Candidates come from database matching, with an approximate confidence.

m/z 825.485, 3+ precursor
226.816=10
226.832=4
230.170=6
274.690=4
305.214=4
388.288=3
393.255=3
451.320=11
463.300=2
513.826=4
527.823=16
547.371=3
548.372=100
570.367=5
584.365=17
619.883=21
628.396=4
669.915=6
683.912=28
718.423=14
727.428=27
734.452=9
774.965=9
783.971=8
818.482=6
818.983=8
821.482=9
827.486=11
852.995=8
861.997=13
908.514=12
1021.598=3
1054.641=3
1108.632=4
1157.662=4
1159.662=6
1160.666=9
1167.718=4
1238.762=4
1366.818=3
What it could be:
1. (tmtpro)-K(tmtpro)TSELAQSLSSWPK(tmtpro) - 99%
Formula: C93[13C]21H187N21[15N]6O32
Calculated monoisotopic mass: 2473.4362 Da
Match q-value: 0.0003
Neutral mass: 2473.433 Da
Residues whose order the peaks leave open: K1-S3
Annotation: 451.320 [y_1], 548.372 [y_2], 274.690 [y_2++], 734.452 [y_3], 821.482 [y_4], 908.514 [y_5], 1021.598 [y_6], 1108.632 [y_7], 463.300 [b_3++], 1054.641 [b_4], 527.823 [b_4++], 1167.718 [b_5], 584.365 [b_5++], 1238.762 [b_6], 619.883 [b_6++], 1366.818 [b_7], 683.912 [b_7++], 727.428 [b_8++], 783.971 [b_9++], 827.486 [b_10++], 718.423 [b_8-H2O++], 774.965 [b_9-H2O++], 818.482 [b_10-H2O++], 861.997 [b_11-H2O++], 305.214 [cleaved tag], 818.983 [b_10-H2O++ M+1]

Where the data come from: Cleaved with trypsin. Instrument | Orbitrap Fusion Lumos.